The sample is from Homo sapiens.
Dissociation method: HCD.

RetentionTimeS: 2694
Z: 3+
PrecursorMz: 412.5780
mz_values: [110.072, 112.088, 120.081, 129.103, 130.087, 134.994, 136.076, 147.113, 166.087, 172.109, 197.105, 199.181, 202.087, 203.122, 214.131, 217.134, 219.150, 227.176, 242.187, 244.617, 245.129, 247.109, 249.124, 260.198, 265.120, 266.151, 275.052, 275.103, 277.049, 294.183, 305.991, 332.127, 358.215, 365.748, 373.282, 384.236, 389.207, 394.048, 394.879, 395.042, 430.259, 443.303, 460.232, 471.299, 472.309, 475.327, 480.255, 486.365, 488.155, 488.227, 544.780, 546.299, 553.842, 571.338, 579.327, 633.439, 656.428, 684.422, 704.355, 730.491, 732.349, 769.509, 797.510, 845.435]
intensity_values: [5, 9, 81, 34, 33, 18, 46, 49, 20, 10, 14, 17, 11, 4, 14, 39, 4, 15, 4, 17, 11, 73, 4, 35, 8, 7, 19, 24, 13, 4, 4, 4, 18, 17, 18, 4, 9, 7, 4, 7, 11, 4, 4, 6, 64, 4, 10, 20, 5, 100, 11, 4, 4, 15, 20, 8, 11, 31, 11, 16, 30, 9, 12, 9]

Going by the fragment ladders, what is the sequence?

Neutral precursor mass: 1234.712 Da, from m/z 412.5780 at charge 3+.

y series, read from the C-terminus, starting from water plus a proton (19.018):
y1 147.113: +128.095 = K
y2 260.198: +113.085 = L/I
y3 373.282: +113.084 = L/I
y4 486.365: +113.083 = L/I
y5 633.439: +147.074 = F
y6 730.491: +97.052 = P
Gap from the last y ion to MH+: 505.23 = an unread stretch

The steps fix (505.23 Da)PFLLLK, where a mass stands for residues that they leave open. Any L could be I.

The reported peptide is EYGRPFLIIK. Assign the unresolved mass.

EYGR weighs 505.228, for the gap of 505.23.
The whole peptide comes to 1234.707 Da, against 1234.712 measured.

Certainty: near certain
Peak identities: Imm-R-NH3 (112.088), Imm-F (120.081), y1-H2O (129.103), y1-NH3 (130.087), Imm-Y (136.076), y1 (147.113), LI-CO internal (199.181), GR internal (214.131), PF-CO internal (217.134), LI internal (227.176), y2-H2O (242.187), b4-H2O(2+) (244.617), PF internal (245.129), y2 (260.198), a2 (265.120), b2-H2O (275.103), b3-H2O (332.127), PFL internal (358.215), y6(2+) (365.748), y3 (373.282), PFLI internal (471.299), y8(2+) (472.309), b8-NH3(2+) (480.255), y4 (486.365), b4-H2O (488.227), y9(2+) (553.842), y5 (633.439), y6 (730.491), b6-H2O (732.349), b7-H2O (845.435)